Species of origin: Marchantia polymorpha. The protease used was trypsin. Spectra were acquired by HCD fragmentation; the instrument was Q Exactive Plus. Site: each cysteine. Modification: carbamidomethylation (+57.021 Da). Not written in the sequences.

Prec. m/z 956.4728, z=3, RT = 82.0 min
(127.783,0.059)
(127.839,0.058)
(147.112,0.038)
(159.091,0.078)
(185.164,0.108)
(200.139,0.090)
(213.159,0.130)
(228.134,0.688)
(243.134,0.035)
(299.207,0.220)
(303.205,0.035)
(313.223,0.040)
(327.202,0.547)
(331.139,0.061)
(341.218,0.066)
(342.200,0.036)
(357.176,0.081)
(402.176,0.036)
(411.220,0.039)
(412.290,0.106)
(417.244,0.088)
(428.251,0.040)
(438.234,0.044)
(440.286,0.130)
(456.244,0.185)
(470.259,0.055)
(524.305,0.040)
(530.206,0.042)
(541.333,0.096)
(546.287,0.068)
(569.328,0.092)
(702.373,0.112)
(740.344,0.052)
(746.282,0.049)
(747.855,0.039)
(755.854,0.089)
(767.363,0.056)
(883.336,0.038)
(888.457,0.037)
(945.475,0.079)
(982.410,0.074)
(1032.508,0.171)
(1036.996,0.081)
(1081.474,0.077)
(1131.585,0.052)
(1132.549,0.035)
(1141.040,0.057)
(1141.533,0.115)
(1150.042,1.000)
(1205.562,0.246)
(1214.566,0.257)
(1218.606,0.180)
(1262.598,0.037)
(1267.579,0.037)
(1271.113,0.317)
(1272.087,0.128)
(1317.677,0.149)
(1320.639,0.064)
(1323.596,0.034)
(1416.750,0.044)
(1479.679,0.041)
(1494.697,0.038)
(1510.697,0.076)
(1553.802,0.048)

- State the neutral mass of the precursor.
  That works out to 2866.397 Da: (m/z − 1.00728) × 3.

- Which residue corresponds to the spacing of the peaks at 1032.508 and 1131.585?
  Peak-to-peak difference 99.077; matches valine (V), residue mass 99.068.

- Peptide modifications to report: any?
  The answer is no.

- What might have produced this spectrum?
  GGIVIEPESTDTDHVVSVSGWGVENGVK, 0.99

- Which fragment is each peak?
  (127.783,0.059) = unassigned
(127.839,0.058) = unassigned
(147.112,0.038) = y1
(159.091,0.078) = imm W
(185.164,0.108) = int(IV-CO)
(200.139,0.090) = a3
(213.159,0.130) = int(IV)
(228.134,0.688) = b3
(243.134,0.035) = int(IE)
(299.207,0.220) = a4
(303.205,0.035) = y3
(313.223,0.040) = unassigned
(327.202,0.547) = b4
(331.139,0.061) = int(SGW)
(341.218,0.066) = unassigned
(342.200,0.036) = int(VIE)
(357.176,0.081) = unassigned
(402.176,0.036) = unassigned
(411.220,0.039) = unassigned
(412.290,0.106) = a5
(417.244,0.088) = y4
(428.251,0.040) = unassigned
(438.234,0.044) = unassigned
(440.286,0.130) = b5
(456.244,0.185) = unassigned
(470.259,0.055) = unassigned
(524.305,0.040) = unassigned
(530.206,0.042) = int(PESTD)
(541.333,0.096) = a6
(546.287,0.068) = y5
(569.328,0.092) = b6
(702.373,0.112) = y7
(740.344,0.052) = unassigned
(746.282,0.049) = unassigned
(747.855,0.039) = unassigned
(755.854,0.089) = unassigned
(767.363,0.056) = unassigned
(883.336,0.038) = unassigned
(888.457,0.037) = y8
(945.475,0.079) = y9
(982.410,0.074) = unassigned
(1032.508,0.171) = y10
(1036.996,0.081) = y20²⁺
(1081.474,0.077) = unassigned
(1131.585,0.052) = y11
(1132.549,0.035) = unassigned
(1141.040,0.057) = y22-H2O²⁺
(1141.533,0.115) = y22-NH3²⁺
(1150.042,1.000) = y22²⁺
(1205.562,0.246) = y23-H2O²⁺
(1214.566,0.257) = y23²⁺
(1218.606,0.180) = y12
(1262.598,0.037) = y24-NH3²⁺
(1267.579,0.037) = unassigned
(1271.113,0.317) = y24²⁺
(1272.087,0.128) = unassigned
(1317.677,0.149) = y13
(1320.639,0.064) = y25²⁺
(1323.596,0.034) = unassigned
(1416.750,0.044) = y14
(1479.679,0.041) = unassigned
(1494.697,0.038) = unassigned
(1510.697,0.076) = unassigned
(1553.802,0.048) = y15

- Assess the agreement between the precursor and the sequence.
  The deviation from the calculated m/z of 956.4734 is -0.7 ppm.

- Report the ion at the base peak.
  It is y22²⁺ at m/z 1150.042: the last 22 residues (PESTDTDHVVSVSGWGVENGVK), charge 2+.